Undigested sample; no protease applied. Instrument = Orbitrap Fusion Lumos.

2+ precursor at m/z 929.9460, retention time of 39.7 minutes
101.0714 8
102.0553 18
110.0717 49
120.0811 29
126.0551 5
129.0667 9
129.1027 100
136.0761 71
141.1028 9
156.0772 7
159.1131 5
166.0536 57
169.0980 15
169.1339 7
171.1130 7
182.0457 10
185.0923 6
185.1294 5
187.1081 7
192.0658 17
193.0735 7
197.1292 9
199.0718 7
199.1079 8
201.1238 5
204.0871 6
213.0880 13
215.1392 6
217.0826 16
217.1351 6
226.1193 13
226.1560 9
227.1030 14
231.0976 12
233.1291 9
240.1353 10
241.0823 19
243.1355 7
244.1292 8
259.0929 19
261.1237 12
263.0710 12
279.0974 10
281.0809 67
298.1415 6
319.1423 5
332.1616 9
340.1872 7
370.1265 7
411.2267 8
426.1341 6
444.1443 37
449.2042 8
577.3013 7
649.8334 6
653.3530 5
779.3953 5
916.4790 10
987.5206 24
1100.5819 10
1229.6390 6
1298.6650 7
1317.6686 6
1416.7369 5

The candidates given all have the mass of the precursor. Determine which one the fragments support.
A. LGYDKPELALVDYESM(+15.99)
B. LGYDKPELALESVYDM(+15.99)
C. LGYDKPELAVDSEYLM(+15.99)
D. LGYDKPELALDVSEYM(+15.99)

It's B: LGYDKPELALESVYDM(+15.99). Number of matched b and y ions: 7 for A, 9 for B, 6 for C and 7 for D.

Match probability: 99%
Ions assigned: 102.0553: imm. E, 136.0761: imm. Y, 166.0536: y(1), 171.1130: b(2), 217.0826: y(2)-CH4SO, 263.0710: y(2)-H2O, 281.0809: y(2), 340.1872: internal-PEL, 411.2267: internal-PELA, 426.1341: y(3)-H2O, 444.1443: y(3), 449.2042: b(4), 577.3013: b(5), 649.8334: b(12)-H2O^2, 653.3530: internal-PELALE, 916.4790: b(8), 987.5206: b(9), 1229.6390: b(11), 1298.6650: b(12)-H2O